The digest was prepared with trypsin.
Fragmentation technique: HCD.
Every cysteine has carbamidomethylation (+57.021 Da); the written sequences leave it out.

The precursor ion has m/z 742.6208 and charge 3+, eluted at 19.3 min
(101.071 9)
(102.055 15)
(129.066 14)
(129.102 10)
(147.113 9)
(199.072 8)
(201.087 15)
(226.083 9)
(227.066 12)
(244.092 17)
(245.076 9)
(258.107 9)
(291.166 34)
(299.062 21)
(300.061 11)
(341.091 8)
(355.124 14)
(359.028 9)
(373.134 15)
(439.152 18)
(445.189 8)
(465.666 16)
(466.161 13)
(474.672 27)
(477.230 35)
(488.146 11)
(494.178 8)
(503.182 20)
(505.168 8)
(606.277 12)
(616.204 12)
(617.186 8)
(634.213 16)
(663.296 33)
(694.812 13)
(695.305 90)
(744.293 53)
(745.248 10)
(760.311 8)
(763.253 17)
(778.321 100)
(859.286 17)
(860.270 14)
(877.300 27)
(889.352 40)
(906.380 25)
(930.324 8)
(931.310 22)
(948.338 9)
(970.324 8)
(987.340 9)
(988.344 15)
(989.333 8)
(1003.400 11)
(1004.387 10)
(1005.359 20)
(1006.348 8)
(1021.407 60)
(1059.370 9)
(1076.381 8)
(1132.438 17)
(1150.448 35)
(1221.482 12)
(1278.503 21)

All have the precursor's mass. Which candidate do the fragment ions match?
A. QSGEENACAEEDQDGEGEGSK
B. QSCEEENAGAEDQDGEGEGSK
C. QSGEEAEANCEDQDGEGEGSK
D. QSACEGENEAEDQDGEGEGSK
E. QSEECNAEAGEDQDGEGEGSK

B
In terms of matched b and y ions, the counts are 10 for A, 18 for B, 10 for C, 12 for D and 13 for E.

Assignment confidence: 99%
Identified fragments:
| m/z | ion |
|---|---|
| 778.32 | y8+ |
| 1021.41 | y10+ |
| 889.35 | y9-NH3+ |
| 477.23 | y5+ |
| 1150.45 | y11+ |
| 291.17 | y3+ |
| 663.30 | y7+ |
| 877.30 | b7+ |
| 906.38 | y9+ |
| 931.31 | b8-NH3+ |
| 1278.50 | y13+ |
| 1005.36 | b9+ |
| 1132.44 | y11-H2O+ |
| 763.25 | b6+ |
| 244.09 | internal EN |
| 859.29 | b7-H2O+ |
| 634.21 | b5+ |
| 201.09 | internal AE |
| 988.34 | b9-NH3+ |
| 102.06 | imm E |
| 373.13 | internal EEN |
| 129.07 | internal AG |
| 860.27 | b7-NH3+ |
| 355.12 | internal EEN-H2O |
| 606.28 | y6+ |
| 616.20 | b5-H2O+ |
| 1221.48 | y12+ |
| 227.07 | internal ED-H2O |
| 488.15 | b4-NH3+ |
| 1003.40 | y10-H2O+ |
| 745.25 | b6-H2O+ |
| 129.10 | y1-H2O+ |
| 1004.39 | y10-NH3+ |
| 101.07 | a1+ |
| 258.11 | internal GAE |
| 987.34 | b9-H2O+ |
| 226.08 | internal EN-H2O |
| 245.08 | internal ED |
| 147.11 | y1+ |
| 1059.37 | b10-NH3+ |
| 948.34 | b8+ |
| 760.31 | y8-H2O+ |
| 1076.38 | b10+ |
| 930.32 | b8-H2O+ |
| 505.17 | b4+ |
| 617.19 | b5-NH3+ |
| 199.07 | b2-NH3+ |